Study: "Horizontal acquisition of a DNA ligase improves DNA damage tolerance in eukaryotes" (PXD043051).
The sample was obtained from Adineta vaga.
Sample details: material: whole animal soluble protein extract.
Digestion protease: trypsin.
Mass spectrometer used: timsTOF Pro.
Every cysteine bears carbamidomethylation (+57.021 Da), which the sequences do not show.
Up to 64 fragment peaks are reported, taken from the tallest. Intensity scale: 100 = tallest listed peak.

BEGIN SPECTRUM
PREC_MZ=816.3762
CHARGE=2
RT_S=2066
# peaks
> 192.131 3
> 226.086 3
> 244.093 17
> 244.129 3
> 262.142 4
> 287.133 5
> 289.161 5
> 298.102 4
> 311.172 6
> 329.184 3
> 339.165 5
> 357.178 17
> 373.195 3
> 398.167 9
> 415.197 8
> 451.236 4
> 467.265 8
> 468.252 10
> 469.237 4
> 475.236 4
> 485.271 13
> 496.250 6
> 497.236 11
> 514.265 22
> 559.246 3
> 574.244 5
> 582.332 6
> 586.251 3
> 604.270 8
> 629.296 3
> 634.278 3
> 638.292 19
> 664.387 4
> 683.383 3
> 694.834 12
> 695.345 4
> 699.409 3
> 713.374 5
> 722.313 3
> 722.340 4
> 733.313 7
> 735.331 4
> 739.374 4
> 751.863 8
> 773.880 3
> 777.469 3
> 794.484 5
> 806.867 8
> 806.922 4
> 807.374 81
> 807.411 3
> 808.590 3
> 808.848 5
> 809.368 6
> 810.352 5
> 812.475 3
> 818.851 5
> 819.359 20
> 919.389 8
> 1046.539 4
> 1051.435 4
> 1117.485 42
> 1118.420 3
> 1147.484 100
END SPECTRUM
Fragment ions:
  226.086 b2-18
  244.093 b2
  289.161 y2
  329.184 a3
  339.165 b3-18
  357.178 b3
  467.265 b4-18
  468.252 b4-17
  485.271 b4
  574.244 y9(2+)
  582.332 b5
  586.251 y5-18
  604.270 y5
  629.296 y10-18(2+)
  638.292 y10(2+)
  694.834 y11(2+)
  695.345 b6-18
  713.374 b6
  733.313 y6
  751.863 y12(2+)
  807.374 precursor-18(2+)
  919.389 y7
  1147.484 y9
Peptide: ENLKPMWEEEGNR (prob. 0.99)
Modified residues: none
Molecular formula: C69H106N20O24S
Theoretical neutral mass: 1630.7410 Da
Mass error: -1.9 ppm
Explained intensity: 58%
Cleavages seen: 9 of 12
Observed mass: 1630.738 Da
Residues the ladder does not order: E9-G11, N12-R13